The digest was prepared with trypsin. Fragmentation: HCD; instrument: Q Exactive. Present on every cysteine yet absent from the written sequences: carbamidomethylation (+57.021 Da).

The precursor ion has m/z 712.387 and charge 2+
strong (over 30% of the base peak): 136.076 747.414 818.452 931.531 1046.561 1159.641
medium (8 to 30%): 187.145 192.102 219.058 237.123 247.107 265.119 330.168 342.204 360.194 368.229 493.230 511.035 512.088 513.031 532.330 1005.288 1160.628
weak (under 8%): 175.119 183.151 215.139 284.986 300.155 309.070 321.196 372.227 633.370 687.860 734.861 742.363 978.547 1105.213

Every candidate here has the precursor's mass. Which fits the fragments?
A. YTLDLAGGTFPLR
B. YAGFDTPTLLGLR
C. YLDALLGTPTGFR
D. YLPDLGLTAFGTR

The answer is YTLDLAGGTFPLR, option A. Compare the matched b and y ions: 10 for A, 1 for B, 1 for C and 1 for D.

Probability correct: 0.99
Fragment ions:
136.076  immonium Y
175.119  y1
187.145  internal TL-CO
215.139  internal TL
237.123  a2
247.107  b2-H2O
265.119  b2
300.155  internal DLA
330.168  internal TLD
342.204  internal LDL
360.194  b3-H2O
368.229  y3-NH3
493.230  b4
532.330  y4
633.370  y5
747.414  y7
818.452  y8
931.531  y9
1046.561  y10
1159.641  y11